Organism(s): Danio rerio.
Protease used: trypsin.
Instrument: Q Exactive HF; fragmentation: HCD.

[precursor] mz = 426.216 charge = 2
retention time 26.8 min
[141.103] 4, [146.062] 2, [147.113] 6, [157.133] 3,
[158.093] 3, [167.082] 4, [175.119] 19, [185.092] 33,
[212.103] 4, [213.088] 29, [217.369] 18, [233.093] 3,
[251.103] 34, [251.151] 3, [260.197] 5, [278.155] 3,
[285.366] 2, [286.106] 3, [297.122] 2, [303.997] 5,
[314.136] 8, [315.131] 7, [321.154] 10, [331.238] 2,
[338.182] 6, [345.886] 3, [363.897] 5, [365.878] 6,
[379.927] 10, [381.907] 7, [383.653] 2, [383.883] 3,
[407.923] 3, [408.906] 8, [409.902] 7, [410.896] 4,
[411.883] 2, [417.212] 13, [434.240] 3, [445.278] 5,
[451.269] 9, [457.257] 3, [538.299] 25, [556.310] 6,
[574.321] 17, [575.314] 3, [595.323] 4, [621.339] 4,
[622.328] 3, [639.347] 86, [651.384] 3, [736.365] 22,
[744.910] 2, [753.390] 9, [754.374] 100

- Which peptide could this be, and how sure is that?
  PDTSLYR (confidence 99%)

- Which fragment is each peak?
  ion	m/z
y1	175.12
y2	338.18
y3	451.27
y4	538.30
y5	639.35
y6	754.37
b2	213.09
b3	314.14
y1-NH3	158.09
y2-NH3	321.15
y3-NH3	434.24
y5-H2O	621.34
y5-NH3	622.33
y6-H2O	736.37
a2	185.09
p-H2O²⁺	417.21

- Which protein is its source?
  Regulator of G-protein signaling 9 (rgs9b, A0A8M9PWJ6), residues 99 to 105.

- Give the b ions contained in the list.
  b2 and b3.